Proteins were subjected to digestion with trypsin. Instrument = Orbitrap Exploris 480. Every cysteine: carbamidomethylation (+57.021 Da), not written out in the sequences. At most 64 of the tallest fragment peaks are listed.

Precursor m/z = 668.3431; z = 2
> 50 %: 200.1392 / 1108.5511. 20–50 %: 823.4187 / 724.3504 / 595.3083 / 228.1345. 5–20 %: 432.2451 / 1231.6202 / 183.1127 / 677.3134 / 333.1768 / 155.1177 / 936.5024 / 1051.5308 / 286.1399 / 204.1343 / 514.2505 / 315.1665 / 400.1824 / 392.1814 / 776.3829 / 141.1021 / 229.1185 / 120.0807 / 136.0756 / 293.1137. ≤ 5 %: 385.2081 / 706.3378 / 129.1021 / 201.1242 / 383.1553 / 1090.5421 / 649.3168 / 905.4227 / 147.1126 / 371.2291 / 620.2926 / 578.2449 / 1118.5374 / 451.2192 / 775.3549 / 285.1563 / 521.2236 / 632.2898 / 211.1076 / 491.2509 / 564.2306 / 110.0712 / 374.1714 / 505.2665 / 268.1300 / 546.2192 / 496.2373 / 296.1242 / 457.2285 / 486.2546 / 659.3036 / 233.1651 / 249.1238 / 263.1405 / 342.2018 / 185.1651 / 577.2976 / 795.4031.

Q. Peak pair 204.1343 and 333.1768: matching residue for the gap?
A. The spacing comes out at 129.0425. That corresponds to glutamate (E), residue mass 129.0426.

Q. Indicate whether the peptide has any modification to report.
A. No, there is none to report.

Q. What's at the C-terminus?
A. K (lysine).

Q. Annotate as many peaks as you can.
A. 147.11 (y1 +K), 204.13 (y2 +G), 333.18 (y3 +E), 432.25 (y4 +V), 595.31 (y5 +Y), 724.35 (y6 +E), 823.42 (y7 +V), 936.50 (y8 +I), 1051.53 (y9 +D), 1108.55 (y10 +G), 228.13 (b2 +NI), 285.16 (b3 +G), 400.18 (b4 +D), 129.10 (y1-H2O), 315.17 (y3-H2O), 577.30 (y5-H2O), 706.34 (y6-H2O), 1090.54 (y10-H2O), 211.11 (b2-NH3), 268.13 (b3-NH3), 383.16 (b4-NH3), 496.24 (b5-NH3), 200.14 (a2), 201.12 (int(DI-CO)), 229.12 (int(DI)), 263.14 (int(YV)), 286.14 (int(IGD)), 293.11 (int(EY)), 342.20 (int(IVE)), 374.17 (int(VEY-H2O)), 385.21 (int(GDIV)), 392.18 (int(VEY)), 457.23 (int(DIVE)), 491.25 (int(VEYV)), 505.27 (int(IVEY)), 521.22 (int(EYVE)), 136.08 (immonium Y)

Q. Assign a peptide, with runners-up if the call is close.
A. NIGDIVEYVEGK (confidence 99%)

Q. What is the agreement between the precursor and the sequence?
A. The calculated value is m/z 668.3432, and the resulting error is -0.1 ppm.

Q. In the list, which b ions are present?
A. b2, b3 and b4.

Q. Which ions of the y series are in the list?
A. y1, y2, y3, y4, y5, y6, y7, y8, y9 and y10.

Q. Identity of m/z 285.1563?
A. m/z 285.1563 corresponds to b3, i.e. the first 3 residues (NIG), charge 1+.